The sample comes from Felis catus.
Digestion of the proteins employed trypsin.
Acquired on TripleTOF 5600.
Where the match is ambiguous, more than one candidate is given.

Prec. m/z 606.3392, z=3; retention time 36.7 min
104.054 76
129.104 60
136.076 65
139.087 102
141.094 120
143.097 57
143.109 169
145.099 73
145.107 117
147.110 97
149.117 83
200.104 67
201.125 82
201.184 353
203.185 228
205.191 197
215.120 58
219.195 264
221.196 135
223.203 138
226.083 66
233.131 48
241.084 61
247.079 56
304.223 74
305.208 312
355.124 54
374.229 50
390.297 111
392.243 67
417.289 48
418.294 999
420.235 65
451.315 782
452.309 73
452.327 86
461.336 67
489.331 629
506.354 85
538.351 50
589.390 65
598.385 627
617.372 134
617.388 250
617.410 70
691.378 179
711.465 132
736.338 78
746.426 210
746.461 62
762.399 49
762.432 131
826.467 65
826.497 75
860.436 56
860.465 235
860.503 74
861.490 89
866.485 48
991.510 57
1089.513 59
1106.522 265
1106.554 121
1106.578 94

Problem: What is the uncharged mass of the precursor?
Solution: 1815.996 Da, found by subtracting 1.00728 from the m/z and multiplying the difference by 3.

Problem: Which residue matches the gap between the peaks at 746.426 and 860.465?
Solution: The residue matching the gap of 114.039 is asparagine (N), residue mass 114.043.

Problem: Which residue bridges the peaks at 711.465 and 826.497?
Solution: Difference 115.032, in line with aspartate (D) (residue mass 115.027).

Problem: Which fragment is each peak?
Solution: 418.294 b1 | 451.315 y1 | 489.331 b2 | 598.385 y2 | 305.208 cleaved tag | 617.388 b3 | 860.465 b5 | 746.426 b4 | 711.465 y3 | 1106.554 b7 | 390.297 a1 | 104.054 immonium M | 826.497 y4 | 461.336 a2 | 589.390 a3 | 1089.513 b7-NH3 | 991.510 b6

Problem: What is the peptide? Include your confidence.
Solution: (+304.21)-LAQENMDLFK(+304.21) (0.99)

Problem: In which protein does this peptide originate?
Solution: Catenin alpha 1 (CTNNA1, A0ABI7ZCV9), residues 501 to 510.